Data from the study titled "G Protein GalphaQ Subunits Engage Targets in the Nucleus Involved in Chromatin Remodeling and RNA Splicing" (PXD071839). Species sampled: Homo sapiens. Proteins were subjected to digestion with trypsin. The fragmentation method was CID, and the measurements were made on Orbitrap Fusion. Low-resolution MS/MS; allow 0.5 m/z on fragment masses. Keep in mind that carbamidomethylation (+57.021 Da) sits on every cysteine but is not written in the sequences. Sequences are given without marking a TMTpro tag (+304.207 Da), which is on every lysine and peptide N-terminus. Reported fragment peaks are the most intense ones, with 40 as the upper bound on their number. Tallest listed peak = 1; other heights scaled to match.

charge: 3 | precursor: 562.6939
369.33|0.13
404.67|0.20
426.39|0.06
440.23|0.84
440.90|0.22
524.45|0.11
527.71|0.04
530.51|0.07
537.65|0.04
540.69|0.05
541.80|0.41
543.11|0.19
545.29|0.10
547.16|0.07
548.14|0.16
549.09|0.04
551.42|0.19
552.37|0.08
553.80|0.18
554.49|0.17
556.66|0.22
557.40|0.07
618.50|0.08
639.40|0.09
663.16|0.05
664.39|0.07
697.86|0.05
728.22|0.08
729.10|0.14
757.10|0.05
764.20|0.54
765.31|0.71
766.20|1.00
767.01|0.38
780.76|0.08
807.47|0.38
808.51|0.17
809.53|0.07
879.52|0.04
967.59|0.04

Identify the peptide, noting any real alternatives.
KAAPASTK
Confidence: probable, 95%

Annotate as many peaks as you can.
369.33 is b1^2+ | 404.67 is y5^2+ or b2^2+ | 440.23 is y6^2+ or b3^2+ | 524.45 is b5^2+ | 556.66 is prec-18^3+ | 618.50 is b7^2+ | 639.40 is y3 | 807.47 is y5 | 879.52 is b3